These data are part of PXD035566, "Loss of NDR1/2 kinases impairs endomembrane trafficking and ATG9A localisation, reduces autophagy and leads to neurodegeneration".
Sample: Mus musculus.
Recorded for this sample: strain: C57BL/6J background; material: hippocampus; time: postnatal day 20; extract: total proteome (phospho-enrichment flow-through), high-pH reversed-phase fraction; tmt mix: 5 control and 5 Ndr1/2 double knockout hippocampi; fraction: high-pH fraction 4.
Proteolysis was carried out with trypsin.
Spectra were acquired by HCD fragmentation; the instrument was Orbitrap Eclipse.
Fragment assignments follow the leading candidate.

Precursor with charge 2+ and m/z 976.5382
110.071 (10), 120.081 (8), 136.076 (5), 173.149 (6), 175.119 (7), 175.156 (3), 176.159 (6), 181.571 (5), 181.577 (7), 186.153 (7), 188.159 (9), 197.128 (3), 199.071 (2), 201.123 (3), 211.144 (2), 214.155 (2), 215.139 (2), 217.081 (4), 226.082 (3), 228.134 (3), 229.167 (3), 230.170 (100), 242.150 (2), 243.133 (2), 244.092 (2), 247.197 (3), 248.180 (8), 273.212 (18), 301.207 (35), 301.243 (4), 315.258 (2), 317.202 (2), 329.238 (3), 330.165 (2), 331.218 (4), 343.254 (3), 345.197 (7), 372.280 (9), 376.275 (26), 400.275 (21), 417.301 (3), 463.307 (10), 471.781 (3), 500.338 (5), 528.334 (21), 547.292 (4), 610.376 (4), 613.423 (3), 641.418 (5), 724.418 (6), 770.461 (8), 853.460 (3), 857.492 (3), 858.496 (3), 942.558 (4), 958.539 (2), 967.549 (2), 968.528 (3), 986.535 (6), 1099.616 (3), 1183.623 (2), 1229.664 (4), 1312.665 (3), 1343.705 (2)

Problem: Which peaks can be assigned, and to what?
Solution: y1 (376.275), y2 (463.307), y3 (610.376), y4 (724.418), y5 (853.460), b1 (301.207), b2 (400.275), b3 (528.334), b4 (641.418), b5 (770.461), b6 (857.492), b7 (986.535), b8 (1099.616), b7-H2O (968.528), a1 (273.212), a2 (372.280), a3 (500.338), a4 (613.423), a7 (958.539), int. ES-H2O (199.071), int. QL-CO (214.155), int. LE-CO (215.139), int. ES (217.081), int. EN-H2O (226.082), int. VQ (228.134), int. QL (242.150), int. LE (243.133), int. EN (244.092), int. LES (330.165), imm. F (120.081), tag ion (230.170), b6 13C (858.496)

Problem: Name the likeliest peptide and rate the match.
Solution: (+229.16)-AVQLESELENFSK(+229.16)
Estimated confidence: 99%